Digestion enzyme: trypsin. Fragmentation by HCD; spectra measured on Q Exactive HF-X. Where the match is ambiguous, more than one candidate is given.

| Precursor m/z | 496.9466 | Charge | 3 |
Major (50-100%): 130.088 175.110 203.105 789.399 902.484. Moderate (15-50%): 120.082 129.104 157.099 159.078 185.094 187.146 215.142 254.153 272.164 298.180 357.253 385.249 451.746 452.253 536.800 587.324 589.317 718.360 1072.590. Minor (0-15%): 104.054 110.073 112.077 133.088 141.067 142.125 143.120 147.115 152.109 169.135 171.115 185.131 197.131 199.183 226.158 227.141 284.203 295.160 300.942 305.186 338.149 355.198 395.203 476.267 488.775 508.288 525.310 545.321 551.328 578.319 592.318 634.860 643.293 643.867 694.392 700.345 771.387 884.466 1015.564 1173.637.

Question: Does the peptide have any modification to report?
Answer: No, none.

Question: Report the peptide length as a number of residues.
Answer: Number of residues: 14.

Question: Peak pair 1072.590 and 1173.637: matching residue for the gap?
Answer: Here the gap is 101.047, a match for threonine (T) with its residue mass of 101.048.

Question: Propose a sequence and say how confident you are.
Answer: {"TTLTGLIAEHFGTK": "secure"}

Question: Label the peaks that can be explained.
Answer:
110.073: imm H
120.082: imm F
129.104: y1-H2O+
130.088: y1-NH3+
141.067: internal TG-H2O
143.120: internal GL-CO
147.115: y1+
159.078: internal TG
171.115: internal GL
175.110: a2+
185.094: b2-H2O+
185.131: internal IA
187.146: internal TL-CO
197.131: internal TL-H2O
203.105: b2+
215.142: internal TL
254.153: internal LTG-H2O
272.164: internal LTG
295.160: y5++
298.180: b3-H2O+
305.186: y3+
338.149: internal AEH
385.249: internal LTGL
395.203: y7++
451.746: y8++
452.253: y4+
508.288: y9++
536.800: y10++
578.319: y11-H2O++
587.324: y11++
589.317: y5+
634.860: y12-H2O++
643.867: y12++
694.392: y13++
700.345: y6-H2O+
718.360: y6+
771.387: y7-H2O+
789.399: y7+
884.466: y8-H2O+
902.484: y8+
1015.564: y9+
1072.590: y10+
1173.637: y11+